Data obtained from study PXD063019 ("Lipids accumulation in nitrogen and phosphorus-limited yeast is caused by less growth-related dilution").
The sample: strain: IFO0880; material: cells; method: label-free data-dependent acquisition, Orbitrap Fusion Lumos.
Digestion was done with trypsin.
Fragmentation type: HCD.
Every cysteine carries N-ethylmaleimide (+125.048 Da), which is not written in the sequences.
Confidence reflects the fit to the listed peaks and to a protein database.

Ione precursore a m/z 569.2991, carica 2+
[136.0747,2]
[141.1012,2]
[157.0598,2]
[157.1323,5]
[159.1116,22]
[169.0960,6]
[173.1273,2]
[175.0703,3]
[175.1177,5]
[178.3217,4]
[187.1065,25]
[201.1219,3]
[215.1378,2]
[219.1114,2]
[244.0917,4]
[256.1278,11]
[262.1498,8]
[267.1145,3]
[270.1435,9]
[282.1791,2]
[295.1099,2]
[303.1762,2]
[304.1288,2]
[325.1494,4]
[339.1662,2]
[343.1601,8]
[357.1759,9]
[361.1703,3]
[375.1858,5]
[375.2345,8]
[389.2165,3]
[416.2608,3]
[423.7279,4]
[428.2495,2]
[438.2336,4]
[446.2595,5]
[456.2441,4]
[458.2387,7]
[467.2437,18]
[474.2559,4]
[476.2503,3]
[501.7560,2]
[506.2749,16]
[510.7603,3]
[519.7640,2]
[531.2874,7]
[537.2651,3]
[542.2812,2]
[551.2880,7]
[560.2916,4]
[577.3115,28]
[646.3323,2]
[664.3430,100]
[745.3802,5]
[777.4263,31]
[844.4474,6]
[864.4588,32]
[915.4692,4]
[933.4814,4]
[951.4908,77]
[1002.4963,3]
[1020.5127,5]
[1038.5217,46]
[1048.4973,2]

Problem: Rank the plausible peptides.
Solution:
1. VSSSLSAMLSR - confident, 99%

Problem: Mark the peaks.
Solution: 157.0598 internal-SS-H2O | 159.1116 a2+ | 169.0960 b2-H2O+ | 173.1273 internal-SL-CO | 175.0703 internal-SS | 175.1177 y1+ | 187.1065 b2+ | 201.1219 internal-SL | 256.1278 b3-H2O+ | 262.1498 y2+ | 343.1601 b4-H2O+ | 361.1703 b4+ | 375.1858 internal-SSSL | 375.2345 y3+ | 389.2165 y7++ | 423.7279 y8-H2O++ | 446.2595 a5+ | 456.2441 b5-H2O+ | 467.2437 y9-H2O++ | 474.2559 b5+ | 476.2503 y9++ | 506.2749 y4+ | 510.7603 y10-H2O++ | 519.7640 y10++ | 560.2916 prec-H2O++ | 577.3115 y5+ | 646.3323 y6-H2O+ | 664.3430 y6+ | 777.4263 y7+ | 864.4588 y8+ | 933.4814 y9-H2O+ | 951.4908 y9+ | 1020.5127 y10-H2O+ | 1038.5217 y10+

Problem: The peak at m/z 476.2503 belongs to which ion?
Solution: The signal at m/z 476.2503 is annotated y9++: the last 9 residues (SSLSAMLSR), charge 2+.